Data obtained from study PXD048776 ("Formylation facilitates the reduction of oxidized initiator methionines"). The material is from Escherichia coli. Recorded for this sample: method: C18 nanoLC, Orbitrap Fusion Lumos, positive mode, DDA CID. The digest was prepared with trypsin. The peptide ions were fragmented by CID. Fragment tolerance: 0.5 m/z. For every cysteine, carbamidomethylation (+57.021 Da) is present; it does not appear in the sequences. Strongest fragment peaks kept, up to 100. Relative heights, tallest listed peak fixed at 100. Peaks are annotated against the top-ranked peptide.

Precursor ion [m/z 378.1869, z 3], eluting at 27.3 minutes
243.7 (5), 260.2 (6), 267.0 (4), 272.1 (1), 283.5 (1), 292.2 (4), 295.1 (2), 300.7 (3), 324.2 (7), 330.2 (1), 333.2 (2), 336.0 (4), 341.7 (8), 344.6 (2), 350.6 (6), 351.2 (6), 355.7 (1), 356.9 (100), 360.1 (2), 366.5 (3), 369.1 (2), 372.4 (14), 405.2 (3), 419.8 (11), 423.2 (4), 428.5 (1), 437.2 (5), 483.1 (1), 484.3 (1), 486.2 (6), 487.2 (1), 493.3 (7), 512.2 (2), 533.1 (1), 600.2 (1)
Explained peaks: 260.2 (y2) | 486.2 (y4) | 243.7 (y4^2+) | 300.7 (y5^2+) | 419.8 (y7^2+) | 493.3 (y8^2+) | 324.2 (b5^2+) | 437.2 (b7^2+) | 487.2 (y4 isotope)
Top hit: M[+15.9949]FTHNPELK, confident
Modified residues: oxidation on M1
Chemical formula: C50H77N13O15S
Monoisotopic mass: 1131.5383 Da
Precursor mass error: +0.5 ppm
Intensity explained: 23%
Cleavages seen: 5 of 8
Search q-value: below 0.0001
Organism: Escherichia coli
Neutral mass: 1131.539 Da